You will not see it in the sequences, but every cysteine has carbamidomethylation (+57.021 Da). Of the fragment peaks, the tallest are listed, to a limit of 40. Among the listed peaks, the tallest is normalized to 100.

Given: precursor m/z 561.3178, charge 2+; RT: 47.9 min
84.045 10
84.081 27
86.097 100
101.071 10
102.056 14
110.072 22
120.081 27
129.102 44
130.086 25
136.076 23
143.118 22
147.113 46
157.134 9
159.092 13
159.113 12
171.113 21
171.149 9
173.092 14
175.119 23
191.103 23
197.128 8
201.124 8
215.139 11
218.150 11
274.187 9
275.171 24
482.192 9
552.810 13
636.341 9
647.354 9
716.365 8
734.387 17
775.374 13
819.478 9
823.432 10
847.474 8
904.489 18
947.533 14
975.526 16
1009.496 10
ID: RDYVLSLGAK
Certainty: 99%
Formula: C50H84N14O15 | Theoretical neutral mass: 1120.6241 Da | Mass error: -2.7 ppm | Backbone bonds with an ion: 5 of 9 | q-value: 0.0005 | Protein: Crotonyl-CoA carboxylase/reductase (ccrA, A0ABX6EJE4) | Precursor neutral mass: 1120.621 Da
Annotation: 86.10 -> L/I immonium, 147.11 -> y1, 129.10 -> y1-H2O, 84.08 -> K-NH3 immonium, 130.09 -> y1-NH3, 275.17 -> y3, 136.08 -> Y immonium, 143.12 -> int(LG-CO), 171.11 -> int(LG), 904.49 -> b8, 734.39 -> b6, 975.53 -> b9, 947.53 -> a9, 552.81 -> precursor-NH3++, 218.15 -> y2, 819.48 -> a7, 647.35 -> b5, 847.47 -> b7, 201.12 -> y2-NH3

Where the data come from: In terms of species, the sample is from Methylocystis hydrogenophila. Cleavage enzyme: trypsin. Data were collected on Q Exactive.